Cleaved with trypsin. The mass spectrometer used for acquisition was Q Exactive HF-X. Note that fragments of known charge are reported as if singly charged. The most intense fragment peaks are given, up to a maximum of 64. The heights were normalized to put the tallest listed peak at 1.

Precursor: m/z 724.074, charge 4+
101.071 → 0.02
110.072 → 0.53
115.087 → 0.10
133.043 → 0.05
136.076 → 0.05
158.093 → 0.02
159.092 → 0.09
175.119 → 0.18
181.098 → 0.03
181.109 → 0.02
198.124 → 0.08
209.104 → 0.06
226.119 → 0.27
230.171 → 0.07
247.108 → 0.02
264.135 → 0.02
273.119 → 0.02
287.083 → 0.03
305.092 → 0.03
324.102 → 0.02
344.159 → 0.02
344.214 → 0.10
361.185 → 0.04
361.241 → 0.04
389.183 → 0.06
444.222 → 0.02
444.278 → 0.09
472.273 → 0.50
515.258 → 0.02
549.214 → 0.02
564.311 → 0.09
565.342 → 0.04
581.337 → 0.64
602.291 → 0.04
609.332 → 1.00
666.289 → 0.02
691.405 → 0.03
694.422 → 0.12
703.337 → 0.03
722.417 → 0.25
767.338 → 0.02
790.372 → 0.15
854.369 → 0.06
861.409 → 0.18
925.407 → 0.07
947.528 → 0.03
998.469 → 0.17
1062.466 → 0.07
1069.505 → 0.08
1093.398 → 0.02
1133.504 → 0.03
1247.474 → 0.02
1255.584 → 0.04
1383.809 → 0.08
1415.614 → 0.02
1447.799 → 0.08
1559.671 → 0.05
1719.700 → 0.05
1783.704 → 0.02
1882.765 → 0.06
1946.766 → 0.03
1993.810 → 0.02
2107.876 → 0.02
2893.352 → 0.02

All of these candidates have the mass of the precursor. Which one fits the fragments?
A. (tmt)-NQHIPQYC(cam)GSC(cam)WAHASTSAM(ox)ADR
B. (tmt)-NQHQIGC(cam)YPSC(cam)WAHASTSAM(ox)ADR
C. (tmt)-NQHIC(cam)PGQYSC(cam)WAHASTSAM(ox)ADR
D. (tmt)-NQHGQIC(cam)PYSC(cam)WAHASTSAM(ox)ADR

A, which is (tmt)-NQHIPQYC(cam)GSC(cam)WAHASTSAM(ox)ADR.

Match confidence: almost certain, 99%
Fragment ions: 101.07 = Imm-Q | 110.07 = Imm-H | 133.04 = Imm-C(cam) | 136.08 = Imm-Y | 158.09 = y_1-NH3+ | 159.09 = Imm-W | 175.12 = y_1+ | 181.10 = y_3++ | 181.11 = internal-AH-CO | 198.12 = internal-PQ-CO | 209.10 = internal-AH | 226.12 = internal-PQ | 230.17 = whole tag | 273.12 = y_2-NH3+ | 287.08 = internal-C(cam)GS-H2O | 305.09 = internal-C(cam)GS | 324.10 = internal-YC(cam) | 344.16 = y_3-NH3+ | 344.21 = b_1+ | 361.19 = y_3+ | 389.18 = internal-PQY | 444.22 = y_4-CH4SO+ | 444.28 = a_2+ | 472.27 = b_2+ | 515.26 = y_5-CH4SO+ | 549.21 = internal-PQYC(cam) | 581.34 = a_3+ | 602.29 = y_6-CH4SO+ | 609.33 = b_3+ | 666.29 = y_6+ | 694.42 = a_4+ | 703.34 = y_7-CH4SO+ | 722.42 = b_4+ | 767.34 = y_7+ | 790.37 = y_8-CH4SO+ | 854.37 = y_8+ | 861.41 = y_9-CH4SO+ | 925.41 = y_9+ | 947.53 = b_6+ | 998.47 = y_10-CH4SO+ | 1062.47 = y_10+ | 1069.51 = y_11-CH4SO+ | 1133.50 = y_11+ | 1255.58 = y_12-CH4SO+ | 1415.61 = y_13-CH4SO+ | 1559.67 = y_15-CH4SO+ | 1719.70 = y_16-CH4SO+ | 1783.70 = y_16+ | 1882.77 = y_17-CH4SO+ | 1946.77 = y_17+ | 2107.88 = y_19-CH4SO+